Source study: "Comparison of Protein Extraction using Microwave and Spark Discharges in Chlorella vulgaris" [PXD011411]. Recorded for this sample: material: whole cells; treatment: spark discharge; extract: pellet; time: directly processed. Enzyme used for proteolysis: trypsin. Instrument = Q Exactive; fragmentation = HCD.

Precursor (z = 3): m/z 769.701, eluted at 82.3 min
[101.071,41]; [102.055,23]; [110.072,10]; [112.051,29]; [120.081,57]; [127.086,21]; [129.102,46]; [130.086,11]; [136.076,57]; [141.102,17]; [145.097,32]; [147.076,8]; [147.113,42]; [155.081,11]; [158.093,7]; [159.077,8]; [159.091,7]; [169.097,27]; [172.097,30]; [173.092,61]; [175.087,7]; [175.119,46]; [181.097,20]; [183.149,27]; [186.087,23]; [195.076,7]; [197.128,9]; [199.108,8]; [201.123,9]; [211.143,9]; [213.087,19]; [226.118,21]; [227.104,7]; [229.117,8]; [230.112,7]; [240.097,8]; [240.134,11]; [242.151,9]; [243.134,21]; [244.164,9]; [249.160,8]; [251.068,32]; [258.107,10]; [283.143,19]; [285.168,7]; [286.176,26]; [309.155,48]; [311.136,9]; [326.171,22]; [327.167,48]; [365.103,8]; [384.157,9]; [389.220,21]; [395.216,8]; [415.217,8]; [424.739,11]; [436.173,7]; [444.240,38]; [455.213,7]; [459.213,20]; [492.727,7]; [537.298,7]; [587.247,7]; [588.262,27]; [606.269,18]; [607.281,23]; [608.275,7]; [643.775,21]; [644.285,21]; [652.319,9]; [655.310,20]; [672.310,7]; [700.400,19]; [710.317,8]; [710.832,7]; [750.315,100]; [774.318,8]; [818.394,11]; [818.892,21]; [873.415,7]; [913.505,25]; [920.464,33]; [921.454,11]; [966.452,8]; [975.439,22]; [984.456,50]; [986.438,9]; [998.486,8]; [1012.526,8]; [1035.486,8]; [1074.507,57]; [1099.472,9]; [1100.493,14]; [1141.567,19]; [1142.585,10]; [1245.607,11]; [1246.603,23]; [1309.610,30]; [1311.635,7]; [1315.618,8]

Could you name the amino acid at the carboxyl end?
Arginine (R).

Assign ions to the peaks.
101.071 imm Q
102.055 imm E
110.072 imm H
145.097 a2
155.081 b2-H2O
158.093 y1-NH3
173.092 b2
175.119 y1
230.112 y3++
286.176 b3
309.155 QPT-H2O internal
326.171 PID internal
327.167 QPT internal
395.216 y3-CH4SO
415.217 b4
455.213 DPLE internal
459.213 y3
492.727 y8++
537.298 PTQPI internal
655.310 y11++
672.310 b6
710.317 y6-CH4SO
710.832 y12-NH3++
774.318 y6
818.394 y14++
818.892 y14++ iso1
873.415 y15-H2O++
966.452 y8-H2O
984.456 y8
998.486 b9
1035.486 y9-CH4SO
1099.472 y9
1309.610 y11

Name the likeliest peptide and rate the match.
TALEEQPTQPIDPLEADHM(+15.99)R
Assignment confidence: 98%

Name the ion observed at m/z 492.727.
m/z 492.727 = y8++; the last 8 residues (PLEADHMR), charge 2+.

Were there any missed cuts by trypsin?
Missed cleavages: none.